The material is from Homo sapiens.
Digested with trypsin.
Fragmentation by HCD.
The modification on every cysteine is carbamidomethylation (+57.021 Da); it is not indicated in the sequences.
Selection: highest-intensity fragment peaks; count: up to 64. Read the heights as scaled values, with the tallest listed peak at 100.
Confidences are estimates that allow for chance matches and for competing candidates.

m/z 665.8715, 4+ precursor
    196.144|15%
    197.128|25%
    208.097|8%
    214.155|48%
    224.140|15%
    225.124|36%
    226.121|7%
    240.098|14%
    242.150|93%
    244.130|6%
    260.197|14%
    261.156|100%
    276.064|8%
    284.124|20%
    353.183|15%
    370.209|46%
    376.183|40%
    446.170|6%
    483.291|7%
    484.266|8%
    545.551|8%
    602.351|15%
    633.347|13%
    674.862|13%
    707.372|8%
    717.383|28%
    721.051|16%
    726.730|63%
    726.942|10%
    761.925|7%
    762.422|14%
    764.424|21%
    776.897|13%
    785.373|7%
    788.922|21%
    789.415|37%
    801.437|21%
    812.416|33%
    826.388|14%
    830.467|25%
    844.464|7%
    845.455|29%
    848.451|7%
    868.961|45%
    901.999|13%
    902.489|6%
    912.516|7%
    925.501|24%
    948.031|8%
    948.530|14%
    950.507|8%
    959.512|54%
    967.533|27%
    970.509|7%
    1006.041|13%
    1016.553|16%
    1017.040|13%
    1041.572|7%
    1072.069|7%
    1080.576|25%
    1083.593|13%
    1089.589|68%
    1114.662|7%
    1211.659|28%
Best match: LQQLPADFGRLVNLQHLDLLN(+0.98)NK
Estimated probability: 95%
Competing matches: -
Precursor error: +4.6 ppm; Share of listed intensity explained: 55%; Protein match: Leucine-rich repeat-containing protein 59 (LRRC59, Q96AG4); Position in protein: 74-96
Marked peaks: 214.155 -> a2, 224.140 -> b2-H2O, 225.124 -> b2-NH3, 242.150 -> b2, 244.130 -> y2-NH3, 261.156 -> y2, 284.124 -> internal PAD, 353.183 -> b3-NH3, 370.209 -> b3, 376.183 -> y3, 483.291 -> b4, 484.266 -> y8++, 602.351 -> y5, 717.383 -> y6, 726.730 -> y19+++, 762.422 -> b20+++, 764.424 -> y20+++, 830.467 -> y7, 948.031 -> y16++, 948.530 -> y16++ isotope, 950.507 -> y8-NH3, 967.533 -> y8, 970.509 -> b9, 1080.576 -> y19-H2O++, 1089.589 -> y19++